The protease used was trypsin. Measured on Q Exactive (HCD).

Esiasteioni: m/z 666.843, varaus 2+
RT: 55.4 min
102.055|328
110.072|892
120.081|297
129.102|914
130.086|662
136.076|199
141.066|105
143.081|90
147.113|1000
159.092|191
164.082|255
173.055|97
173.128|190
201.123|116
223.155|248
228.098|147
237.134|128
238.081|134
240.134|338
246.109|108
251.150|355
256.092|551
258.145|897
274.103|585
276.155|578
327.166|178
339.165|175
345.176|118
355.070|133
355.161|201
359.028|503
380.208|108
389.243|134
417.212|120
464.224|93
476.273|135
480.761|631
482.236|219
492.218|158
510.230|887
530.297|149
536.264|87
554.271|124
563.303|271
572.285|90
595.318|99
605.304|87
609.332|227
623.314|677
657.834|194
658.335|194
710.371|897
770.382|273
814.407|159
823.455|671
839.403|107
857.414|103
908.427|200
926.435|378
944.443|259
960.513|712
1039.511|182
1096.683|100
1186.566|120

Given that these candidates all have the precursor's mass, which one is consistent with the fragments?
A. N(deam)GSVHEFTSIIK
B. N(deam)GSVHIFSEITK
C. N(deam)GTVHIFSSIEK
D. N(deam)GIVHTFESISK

Option: C; peptide: N(deam)GTVHIFSSIEK.

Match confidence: 99%
Interpreted peaks: 147.113: y1, 276.155: y2, 389.243: y3, 476.273: y4, 563.303: y5, 710.371: y6, 823.455: y7, 960.513: y8, 480.761: y8++, 530.297: y9++, 609.332: y11++, 173.055: b2, 274.103: b3, 510.230: b5, 623.314: b6, 770.382: b7, 857.414: b8, 944.443: b9, 1186.566: b11, 129.102: y1-H2O, 130.086: y1-NH3, 258.145: y2-H2O, 256.092: b3-H2O, 355.161: b4-H2O, 492.218: b5-H2O, 605.304: b6-H2O, 839.403: b8-H2O, 926.435: b9-H2O, 1039.511: b10-H2O, 246.109: a3, 482.236: a5, 595.318: a6, 657.834: precursor-H2O++, 658.335: precursor-NH3++, 173.128: int(TV-CO), 201.123: int(TV), 223.155: int(HI-CO), 237.134: int(VH), 251.150: int(HI), 102.055: immonium E, 110.072: immonium H, 120.081: immonium F